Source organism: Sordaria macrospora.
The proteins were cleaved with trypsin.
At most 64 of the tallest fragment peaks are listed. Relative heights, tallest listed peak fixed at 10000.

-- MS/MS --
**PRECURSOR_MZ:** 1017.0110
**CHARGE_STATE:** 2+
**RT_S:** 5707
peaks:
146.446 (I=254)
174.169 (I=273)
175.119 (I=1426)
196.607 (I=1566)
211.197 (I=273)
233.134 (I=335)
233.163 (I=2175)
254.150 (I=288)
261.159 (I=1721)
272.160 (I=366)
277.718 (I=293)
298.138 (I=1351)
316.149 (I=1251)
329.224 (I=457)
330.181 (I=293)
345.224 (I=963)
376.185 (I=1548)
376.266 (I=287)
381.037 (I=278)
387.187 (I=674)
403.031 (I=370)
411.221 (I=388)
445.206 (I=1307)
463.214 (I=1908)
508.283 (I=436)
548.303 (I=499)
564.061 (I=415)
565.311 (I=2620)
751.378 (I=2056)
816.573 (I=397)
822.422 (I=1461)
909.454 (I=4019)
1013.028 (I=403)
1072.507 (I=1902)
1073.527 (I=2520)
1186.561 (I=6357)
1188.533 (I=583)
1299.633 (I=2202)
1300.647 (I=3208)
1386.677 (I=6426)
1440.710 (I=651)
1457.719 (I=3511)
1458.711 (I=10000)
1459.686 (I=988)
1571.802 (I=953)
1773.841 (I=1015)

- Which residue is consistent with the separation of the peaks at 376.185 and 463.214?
  That is a gap of 87.029, so it matches serine (S) (residue mass 87.032).

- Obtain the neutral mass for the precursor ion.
  Result 2032.007 Da; calc: (m/z − 1.00728) × 2.

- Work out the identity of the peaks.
  175.12 [y_1 +R], 345.22 [y_3 +GL], 508.28 [y_4 +Y], 565.31 [y_5 +G], 751.38 [y_6 +W], 822.42 [y_7 +A], 909.45 [y_8 +S], 1072.51 [y_9 +Y], 1186.56 [y_10 +N], 1299.63 [y_11 +L], 1386.68 [y_12 +S], 1457.72 [y_13 +A], 261.16 [b_2 +FL], 376.19 [b_3 +D], 463.21 [b_4 +S], 1440.71 [y_13-NH3], 445.21 [b_4-H2O], 233.16 [a_2], 254.15 [int(SLA-H2O)], 272.16 [int(SLA)], 298.14 [int(LDS-H2O)], 316.15 [int(LDS)], 387.19 [int(DSLA)], 1300.65 [y_11 isotope]

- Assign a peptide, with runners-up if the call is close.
  FLDSLASLNYSAWGYGLR (confidence 99%)